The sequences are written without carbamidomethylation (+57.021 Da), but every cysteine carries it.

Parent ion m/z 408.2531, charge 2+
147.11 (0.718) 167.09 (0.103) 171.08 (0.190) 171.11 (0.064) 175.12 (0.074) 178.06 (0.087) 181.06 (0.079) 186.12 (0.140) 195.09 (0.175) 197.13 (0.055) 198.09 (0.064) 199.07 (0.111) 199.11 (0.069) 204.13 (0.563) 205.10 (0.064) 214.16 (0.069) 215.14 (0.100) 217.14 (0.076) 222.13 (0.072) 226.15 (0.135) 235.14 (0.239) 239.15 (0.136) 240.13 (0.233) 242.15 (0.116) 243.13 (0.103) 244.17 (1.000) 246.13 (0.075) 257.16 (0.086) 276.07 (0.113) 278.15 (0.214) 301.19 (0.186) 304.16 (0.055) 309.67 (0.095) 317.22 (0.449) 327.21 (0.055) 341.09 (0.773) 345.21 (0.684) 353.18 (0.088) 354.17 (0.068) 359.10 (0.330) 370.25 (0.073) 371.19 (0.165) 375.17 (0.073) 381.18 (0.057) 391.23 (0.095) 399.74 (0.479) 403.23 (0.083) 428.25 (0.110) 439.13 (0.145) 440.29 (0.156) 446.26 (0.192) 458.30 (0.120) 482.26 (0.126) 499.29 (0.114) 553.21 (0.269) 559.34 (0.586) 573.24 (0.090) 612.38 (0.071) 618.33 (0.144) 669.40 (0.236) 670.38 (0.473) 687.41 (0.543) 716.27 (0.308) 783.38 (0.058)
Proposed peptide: KQLELGK
Conf.: secure, 99%
Modified residues: none; Calculated monoisotopic mass: 814.4913 Da; Precursor mass error: +0.5 ppm; Matched intensity: 46%; Bonds covered: 6 of 6; Protein match: Alpha-1-acid glycoprotein 1 (Orm1, Q60590); Protein's organism: Mus musculus
Fragment assignments: 147.11 [y1], 559.34 [y5], 204.13 [y2], 687.41 [y6], 399.74 [precursor-NH3(2+)], 670.38 [y6-NH3], 317.22 [y3], 669.40 [b6], 240.13 [b2-NH3], 446.26 [y4], 371.19 [QLE internal], 186.12 [y2-H2O], 239.15 [b2-H2O], 482.26 [b4-NH3], 242.15 [QL internal], 499.29 [b4], 428.25 [y4-H2O], 243.13 [LE internal], 215.14 [LE-CO internal], 257.16 [b2], 370.25 [b3], 612.38 [b5], 214.16 [QL-CO internal], 171.11 [LG internal]

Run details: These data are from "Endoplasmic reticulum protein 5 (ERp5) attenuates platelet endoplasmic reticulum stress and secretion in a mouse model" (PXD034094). Sample: Mus musculus. The sample: genotype: wild type; material: platelet releasate; treatment: thrombin 0.5 U/ml; time: 5 min; sex: male. Proteolytic enzyme: trypsin. Mass spectrometer: Q Exactive HF. Fragmentation method: HCD.